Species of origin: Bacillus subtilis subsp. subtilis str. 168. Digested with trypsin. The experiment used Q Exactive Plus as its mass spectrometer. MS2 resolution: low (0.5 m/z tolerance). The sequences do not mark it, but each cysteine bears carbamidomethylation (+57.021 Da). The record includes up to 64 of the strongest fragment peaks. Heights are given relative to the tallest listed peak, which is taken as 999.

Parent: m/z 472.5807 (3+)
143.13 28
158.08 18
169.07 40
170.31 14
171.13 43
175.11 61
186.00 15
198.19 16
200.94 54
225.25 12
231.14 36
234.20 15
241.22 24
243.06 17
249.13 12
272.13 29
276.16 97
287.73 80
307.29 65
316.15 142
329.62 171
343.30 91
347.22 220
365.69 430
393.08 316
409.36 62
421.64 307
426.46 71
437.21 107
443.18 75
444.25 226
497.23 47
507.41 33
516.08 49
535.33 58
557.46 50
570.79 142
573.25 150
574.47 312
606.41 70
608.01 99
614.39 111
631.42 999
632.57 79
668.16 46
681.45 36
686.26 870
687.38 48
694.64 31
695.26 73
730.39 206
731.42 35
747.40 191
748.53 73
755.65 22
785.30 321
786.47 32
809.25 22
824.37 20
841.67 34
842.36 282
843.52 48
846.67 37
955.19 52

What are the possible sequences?
AEADWIVGINATR
Estimated confidence: firm

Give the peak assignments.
{"y1": 175.11, "y2": 276.16, "y3": 347.22, "y4++": 231.14, "y5": 574.47, "y5++": 287.73, "y6": 631.42, "y6++": 316.15, "y7": 730.39, "y7++": 365.69, "b2": 200.94, "b3": 272.13, "b5": 573.25, "b6": 686.26, "b7": 785.30, "b7++": 393.08, "b8": 842.36, "b8++": 421.64, "b10++": 535.33, "b11++": 570.79, "y4-H2O": 443.18, "y4-NH3": 444.25, "y6-NH3": 614.39, "y6 iso1": 632.57, "b6 iso1": 687.38, "y7 iso1": 731.42, "b7 iso1": 786.47}

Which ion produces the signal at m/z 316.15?
Peak m/z 316.15 -> y6++: the last 6 residues (GINATR), charge 2+.

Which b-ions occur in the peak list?
b2, b3, b5, b6, b7, b8, b10 and b11.

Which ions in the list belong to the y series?
y1, y2, y3, y4, y5, y6 and y7.